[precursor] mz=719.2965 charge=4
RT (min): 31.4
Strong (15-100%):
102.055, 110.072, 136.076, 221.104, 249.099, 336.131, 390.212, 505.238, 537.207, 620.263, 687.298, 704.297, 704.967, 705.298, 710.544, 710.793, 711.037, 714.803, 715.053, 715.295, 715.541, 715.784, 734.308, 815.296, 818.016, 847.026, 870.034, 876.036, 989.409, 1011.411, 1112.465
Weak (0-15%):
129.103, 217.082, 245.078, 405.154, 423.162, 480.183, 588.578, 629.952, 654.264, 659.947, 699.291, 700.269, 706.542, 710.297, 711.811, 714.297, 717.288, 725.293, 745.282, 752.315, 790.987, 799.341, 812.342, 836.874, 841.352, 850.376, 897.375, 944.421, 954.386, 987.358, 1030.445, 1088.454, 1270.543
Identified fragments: {"110.072": "immonium H", "136.076": "immonium Y", "217.082": "DT internal", "221.104": "a2", "249.099": "b2", "336.131": "b3", "390.212": "y3", "405.154": "b4-H2O", "423.162": "b4", "480.183": "b5", "505.238": "y4", "537.207": "b6", "620.263": "y5", "629.952": "y17^3+", "659.947": "b20^3+", "687.298": "y19^3+", "700.269": "b7", "704.297": "y13^2+", "714.297": "b21^3+", "714.803": "parent-H2O^4+", "715.053": "parent-NH3^4+", "717.288": "y6-NH3", "725.293": "b14-H2O^2+", "734.308": "y6", "752.315": "b22^3+", "815.296": "b8", "818.016": "y23^3+", "836.874": "y15^2+", "847.026": "y24^3+", "876.036": "y25^3+", "897.375": "y7", "944.421": "y17^2+", "954.386": "y8", "987.358": "b10", "989.409": "b20^2+", "1011.411": "y9", "1030.445": "y19^2+", "1112.465": "y10", "1270.543": "y12"}
Candidates, best first:
* (pyro)-QHSSGGYDGDTNKHHGTTGGYNDDTNR [secure]
Mods: cyclisation to pyroglutamate on the N-terminus
Precursor mass error: -1.8 ppm
Matched intensity: 65%
Bonds covered: 19 of 26
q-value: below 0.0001
Measured neutral mass: 2873.157 Da
Order taken from the database: Q1-H2, G9-D10, T11-N12, K13-H14, G16-T17, T25-R27

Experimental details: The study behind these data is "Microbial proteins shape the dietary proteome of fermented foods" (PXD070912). The sample: material: tempeh; extract: SDS lysate, S-Trap tryptic peptides. Enzymatic digestion was performed using trypsin. The measurements used Orbitrap Exploris 480 as the mass spectrometer and HCD for fragmentation.